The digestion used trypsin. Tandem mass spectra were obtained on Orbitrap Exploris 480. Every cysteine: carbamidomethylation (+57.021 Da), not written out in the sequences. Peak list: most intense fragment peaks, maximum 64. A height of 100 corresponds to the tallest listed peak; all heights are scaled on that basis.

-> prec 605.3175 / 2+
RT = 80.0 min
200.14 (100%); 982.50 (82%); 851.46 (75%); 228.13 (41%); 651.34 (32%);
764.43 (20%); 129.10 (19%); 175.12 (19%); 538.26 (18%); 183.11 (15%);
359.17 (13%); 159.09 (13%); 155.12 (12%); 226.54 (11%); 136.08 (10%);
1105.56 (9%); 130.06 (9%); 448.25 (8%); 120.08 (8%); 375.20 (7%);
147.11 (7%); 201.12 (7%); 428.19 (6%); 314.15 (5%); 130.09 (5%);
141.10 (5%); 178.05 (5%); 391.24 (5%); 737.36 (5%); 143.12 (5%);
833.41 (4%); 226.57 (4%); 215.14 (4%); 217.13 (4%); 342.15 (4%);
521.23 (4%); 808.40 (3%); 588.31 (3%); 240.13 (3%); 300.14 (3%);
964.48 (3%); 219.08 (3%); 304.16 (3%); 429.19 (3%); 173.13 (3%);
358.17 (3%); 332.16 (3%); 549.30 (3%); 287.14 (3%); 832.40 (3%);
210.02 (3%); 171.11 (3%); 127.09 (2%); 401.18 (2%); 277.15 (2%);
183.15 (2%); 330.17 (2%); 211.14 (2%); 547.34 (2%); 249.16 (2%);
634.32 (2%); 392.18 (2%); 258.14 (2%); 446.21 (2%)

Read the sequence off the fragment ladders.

The uncharged mass of the precursor at m/z 605.3175 (2+) is 1208.620 Da.

y-ion series, C-terminus onward, starting at 19.018 (water plus a proton):
y1 175.12: +156.10 = R
y2 304.16: +129.04 = E
y3 375.20: +71.04 = A
y4 538.26: +163.06 = Y
y5 651.34: +113.08 = L/I
y6 764.43: +113.09 = L/I
y7 851.46: +87.03 = S
y8 982.50: +131.04 = M
Final y -> MH+: 227.13 = possibly A + R, or L/I + N, or Q + V (order not shown)

From a start of one proton (1.007), the b ions read from the N-terminal end:
b2 228.13: +227.12 = possibly A + R, or L/I + N, or Q + V (order not shown)
b3 359.17: +131.04 = M
b4 446.21: +87.04 = S

These singly charged ions give only part of the sequence: [227.12 Da]MSLLYAER. Leu and Ile weigh the same, so both are written L.

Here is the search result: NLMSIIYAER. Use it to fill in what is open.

NL weighs 227.127, for the gap of 227.12.
Peptide mass: 1208.622 Da (calculated).

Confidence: secure
Peak labels:
y1: 175.12
y2: 304.16
y3: 375.20
y4: 538.26
y5: 651.34
y6: 764.43
y7: 851.46
y8: 982.50
b2: 228.13
b3: 359.17
b4: 446.21
y2-NH3: 287.14
y3-NH3: 358.17
y4-NH3: 521.23
y5-NH3: 634.32
b3-NH3: 342.15
b4-H2O: 428.19
a2: 200.14
int. SI-CO: 173.13
int. SI-H2O: 183.11
int. SI: 201.12
int. MS: 219.08
int. IY-CO: 249.16
int. IY: 277.15
int. LMS-H2O: 314.15
int. LMS: 332.16
imm(Y): 136.08